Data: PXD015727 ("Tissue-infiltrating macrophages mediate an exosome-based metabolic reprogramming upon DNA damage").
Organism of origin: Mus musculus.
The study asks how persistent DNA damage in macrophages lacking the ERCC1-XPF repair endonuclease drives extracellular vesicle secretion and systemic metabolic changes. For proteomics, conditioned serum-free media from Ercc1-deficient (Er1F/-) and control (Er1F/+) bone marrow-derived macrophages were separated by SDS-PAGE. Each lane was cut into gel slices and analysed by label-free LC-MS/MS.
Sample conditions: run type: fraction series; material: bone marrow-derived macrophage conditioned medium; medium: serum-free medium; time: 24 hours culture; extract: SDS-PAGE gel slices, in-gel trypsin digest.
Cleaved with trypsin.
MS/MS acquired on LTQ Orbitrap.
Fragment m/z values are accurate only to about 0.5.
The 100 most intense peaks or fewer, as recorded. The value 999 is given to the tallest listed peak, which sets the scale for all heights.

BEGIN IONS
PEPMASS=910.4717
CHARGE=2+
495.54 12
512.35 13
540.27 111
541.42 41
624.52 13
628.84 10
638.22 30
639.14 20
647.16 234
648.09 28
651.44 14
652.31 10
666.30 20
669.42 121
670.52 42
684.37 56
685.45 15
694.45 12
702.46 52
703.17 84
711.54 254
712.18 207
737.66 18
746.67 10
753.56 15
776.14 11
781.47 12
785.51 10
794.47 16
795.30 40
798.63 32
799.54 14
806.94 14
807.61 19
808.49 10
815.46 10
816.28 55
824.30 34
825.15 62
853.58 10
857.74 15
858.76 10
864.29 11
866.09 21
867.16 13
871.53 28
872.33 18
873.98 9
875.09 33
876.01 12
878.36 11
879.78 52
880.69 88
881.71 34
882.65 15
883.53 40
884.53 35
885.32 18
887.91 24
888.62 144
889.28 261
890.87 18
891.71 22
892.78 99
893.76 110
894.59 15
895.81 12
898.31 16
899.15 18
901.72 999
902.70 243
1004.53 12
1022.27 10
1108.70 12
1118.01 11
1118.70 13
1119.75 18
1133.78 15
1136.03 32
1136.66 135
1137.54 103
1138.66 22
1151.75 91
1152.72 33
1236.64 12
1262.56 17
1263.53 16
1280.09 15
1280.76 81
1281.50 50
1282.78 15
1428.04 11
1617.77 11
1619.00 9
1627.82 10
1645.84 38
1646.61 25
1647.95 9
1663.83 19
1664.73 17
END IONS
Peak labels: prec-H2O 2+ = 901.72 | y11 2+ = 711.54 | y10 2+ = 647.16 | y9 = 1136.66 | y5 = 669.42 | y4 = 540.27 | y9 iso1 = 1137.54 | b10 = 1151.75 | b11 = 1280.76 | b6 = 684.37 | y11-H2O 2+ = 702.46 | y5 iso1 = 670.52 | y4 iso1 = 541.42 | b14 = 1645.84 | y14 2+ = 875.09 | b10 iso1 = 1152.72 | y6 = 798.63 | y14-H2O 2+ = 866.09 | b6-H2O = 666.30 | b6 iso1 = 685.45 | y6 iso1 = 799.54
Potential peptides: {"ATPEERPKLEEFFAR": "very strong, 99%"}
PTMs: none | Formula: C82H126N22O25 | Calculated monoisotopic mass: 1818.9264 Da | Share of listed intensity explained: 50% | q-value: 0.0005 | Source protein: Glucose-6-phosphate 1-dehydrogenase X (G6pdx, Q00612) | Species: Mus musculus